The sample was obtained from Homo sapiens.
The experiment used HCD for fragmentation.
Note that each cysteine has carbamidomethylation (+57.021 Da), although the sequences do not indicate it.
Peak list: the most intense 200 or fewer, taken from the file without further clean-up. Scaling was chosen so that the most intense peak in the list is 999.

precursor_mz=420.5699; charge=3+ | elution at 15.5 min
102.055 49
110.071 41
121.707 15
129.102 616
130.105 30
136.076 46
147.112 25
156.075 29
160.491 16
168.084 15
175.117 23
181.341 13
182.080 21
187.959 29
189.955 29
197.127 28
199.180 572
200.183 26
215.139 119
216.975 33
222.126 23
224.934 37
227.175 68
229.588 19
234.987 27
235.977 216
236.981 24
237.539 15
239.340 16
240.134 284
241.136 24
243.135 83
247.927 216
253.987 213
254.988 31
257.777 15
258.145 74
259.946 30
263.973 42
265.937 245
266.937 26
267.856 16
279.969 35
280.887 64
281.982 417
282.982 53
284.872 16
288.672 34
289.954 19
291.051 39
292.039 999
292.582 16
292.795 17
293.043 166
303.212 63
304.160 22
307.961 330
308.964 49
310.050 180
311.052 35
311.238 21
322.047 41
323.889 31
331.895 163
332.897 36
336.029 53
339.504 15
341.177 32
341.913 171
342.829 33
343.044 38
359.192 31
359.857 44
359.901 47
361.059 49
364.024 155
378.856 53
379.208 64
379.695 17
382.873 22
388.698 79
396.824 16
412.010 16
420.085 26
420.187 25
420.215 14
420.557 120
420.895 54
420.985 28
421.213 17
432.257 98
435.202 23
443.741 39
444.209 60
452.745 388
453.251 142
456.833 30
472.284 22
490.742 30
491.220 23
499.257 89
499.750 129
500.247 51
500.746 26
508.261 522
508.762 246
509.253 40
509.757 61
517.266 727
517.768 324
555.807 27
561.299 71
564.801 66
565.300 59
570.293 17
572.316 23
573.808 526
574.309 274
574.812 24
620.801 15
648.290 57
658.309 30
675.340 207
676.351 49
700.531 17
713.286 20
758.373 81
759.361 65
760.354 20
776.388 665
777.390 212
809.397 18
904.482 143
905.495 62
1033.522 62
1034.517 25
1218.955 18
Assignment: LIEKTNEERK
Posterior probability: 99%
Competing matches: none close
Theoretical neutral mass: 1258.6881 Da
Mass error: -0.2 ppm
Share of listed intensity explained: 53%
Backbone bonds with an ion: 9 of 9
From protein: Clusterin (CLU, P10909)
Organism: Homo sapiens
Precursor neutral mass: 1258.688 Da
Residues whose order the peaks leave open: none
Identified fragments: 517.266 y8^2; 776.388 y6; 129.102 y1-18; 199.180 a2; 573.808 y9^2; 508.261 y8-18^2; 452.745 y7^2; 517.768 y8^2 iso1; 240.134 internal EK-18; 574.309 y9^2 iso1; 508.762 y8-18^2 iso1; 777.390 y6 iso1; 675.340 y5; 904.482 y7; 453.251 y7^2 iso1; 215.139 internal IE-28; 432.257 y3; 243.135 internal IE; 758.373 y6-18; 388.698 y6^2; 258.145 internal EK; 561.299 y4; 227.175 b2; 564.801 y9-18^2; 759.361 y6-17; 303.212 y2; 1033.522 y8; 565.300 y9-18^2 iso1; 102.055 imm(E); 443.741 y7-18^2; 359.192 internal EKT; 130.105 y1-18 iso1; 658.309 y5-17; 200.183 a2 iso1; 147.112 y1; 1034.517 y8 iso1; 574.812 y9^2 iso2; 241.136 internal EK-18 iso1; 382.873 y9^3; 379.695 y6-18^2